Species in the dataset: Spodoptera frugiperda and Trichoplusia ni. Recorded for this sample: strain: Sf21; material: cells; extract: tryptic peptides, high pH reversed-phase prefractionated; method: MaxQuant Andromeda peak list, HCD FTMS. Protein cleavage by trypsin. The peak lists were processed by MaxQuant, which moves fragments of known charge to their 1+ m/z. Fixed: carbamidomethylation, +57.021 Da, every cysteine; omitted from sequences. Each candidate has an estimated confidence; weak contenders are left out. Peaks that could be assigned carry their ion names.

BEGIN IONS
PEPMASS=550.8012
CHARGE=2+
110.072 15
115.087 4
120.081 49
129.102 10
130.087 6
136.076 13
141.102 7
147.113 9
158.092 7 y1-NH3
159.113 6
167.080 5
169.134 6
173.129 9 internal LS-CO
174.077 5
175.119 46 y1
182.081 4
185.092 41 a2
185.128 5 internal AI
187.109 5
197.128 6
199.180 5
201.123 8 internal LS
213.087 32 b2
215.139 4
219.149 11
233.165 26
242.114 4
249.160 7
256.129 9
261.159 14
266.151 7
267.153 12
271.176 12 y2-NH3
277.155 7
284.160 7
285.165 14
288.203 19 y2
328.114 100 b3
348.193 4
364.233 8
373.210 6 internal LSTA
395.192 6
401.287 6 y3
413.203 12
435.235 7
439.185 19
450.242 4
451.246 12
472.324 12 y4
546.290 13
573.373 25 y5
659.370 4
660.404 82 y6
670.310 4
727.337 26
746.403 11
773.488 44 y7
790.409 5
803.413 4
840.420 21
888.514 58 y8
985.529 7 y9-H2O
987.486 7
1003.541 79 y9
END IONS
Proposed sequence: PDDLSTAILR (prob. 0.99)
Elemental formula: C47H81N13O17
Precursor error: +0.5 ppm
Matched intensity: 58%
Bonds covered: 9 of 9
Specificity: one end was not made by the enzyme